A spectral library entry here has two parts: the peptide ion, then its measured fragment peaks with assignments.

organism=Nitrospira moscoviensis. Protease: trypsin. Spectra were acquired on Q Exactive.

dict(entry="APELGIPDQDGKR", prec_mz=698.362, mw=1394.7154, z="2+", ions=[
    (815.396,100,"y7"),
    (985.499,37,"y9"),
    (298.138,31,"b3"),
    (227.101,29,"int PE"),
    (360.234,29,"y3"),
    (239.093,22),
    (169.096,22,"b2"),
    (553.332,19,"a6"),
    (603.318,19,"y5"),
    (225.042,16),
    (175.118,15,"y1"),
    (468.241,15,"b5"),
    (141.101,14,"a2"),
    (340.186,14,"int PEL"),
    (1098.588,12,"y10"),
    (299.060,12),
    (167.055,11),
    (199.107,9,"int PE-CO"),
    (1227.605,9),
    (482.292,8),
    (397.204,8,"int PELG"),
    (928.467,8),
    (1099.571,7),
    (440.247,7,"a5"),
    (411.222,7,"b4"),
    (383.226,6,"a4"),
    (102.055,6,"Imm-E"),
    (295.103,6),
    (510.290,6,"int PELGI"),
    (581.321,6,"b6"),
    (662.843,5,"y12^2"),
    (280.129,5,"b3-H2O"),
    (408.202,5,"y7^2"),
    (366.200,4),
    (129.102,4),
    (173.128,4),
    (798.363,4,"y7-NH3"),
    (641.280,4),
    (479.278,4),
    (147.112,4)
])
Estimated confidence: confident, 99%

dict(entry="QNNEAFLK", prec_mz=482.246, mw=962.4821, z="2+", ions=[
    (147.112,100,"y1"),
    (86.097,76,"Imm-L/I"),
    (84.045,62,"Imm-E-H2O"),
    (129.102,59,"y1-H2O"),
    (84.081,54,"Imm-K-NH3"),
    (130.085,48,"y1-NH3"),
    (70.065,42),
    (260.195,34,"y2"),
    (120.081,34,"Imm-F"),
    (101.071,27,"a1"),
    (72.081,27),
    (226.081,20,"b2-NH3"),
    (478.298,20,"y4"),
    (181.060,17),
    (407.262,17,"y3"),
    (539.219,16,"b5-H2O"),
    (175.118,15),
    (686.284,15,"b6-H2O"),
    (198.087,14),
    (87.055,14,"Imm-N"),
    (323.099,14),
    (102.055,13,"Imm-E"),
    (110.071,12),
    (136.075,10),
    (340.124,10,"b3-NH3"),
    (185.164,10),
    (469.165,10,"b4-NH3"),
    (589.325,9,"y5-H2O"),
    (201.123,9),
    (221.462,9),
    (532.287,9),
    (464.041,9),
    (315.128,8,"int NEA"),
    (1004.653,8),
    (460.142,8),
    (721.392,8,"y6"),
    (478.155,7),
    (104.053,7),
    (432.255,7),
    (452.139,7)
])
Estimated confidence: confident, 99%

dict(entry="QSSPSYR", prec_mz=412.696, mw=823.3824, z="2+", ions=[
    (70.066,100,"Imm-P"),
    (86.097,89),
    (175.118,63,"y1"),
    (261.636,59,"y4^2"),
    (522.264,54,"y4"),
    (60.045,49,"Imm-S"),
    (84.081,44),
    (84.045,44,"Imm-Q-NH3"),
    (425.213,43,"y3"),
    (72.081,39),
    (305.958,38),
    (403.691,34,"precursor-H2O^2"),
    (170.092,32),
    (129.102,32),
    (204.948,29),
    (101.071,29,"a1"),
    (609.296,28,"y5"),
    (74.061,28),
    (72.057,27),
    (322.972,27),
    (206.944,25),
    (136.075,25,"Imm-Y"),
    (365.978,25),
    (277.996,23),
    (106.032,23),
    (270.982,22),
    (272.977,19),
    (276.986,19),
    (198.087,18,"b2-H2O"),
    (171.076,17),
    (274.989,17),
    (83.061,16),
    (213.086,16),
    (112.087,14,"Imm-R-NH3"),
    (224.956,14),
    (185.091,14),
    (102.055,14),
    (158.092,14,"y1-NH3"),
    (222.959,14),
    (147.112,13)
])
Estimated confidence: confident, 98%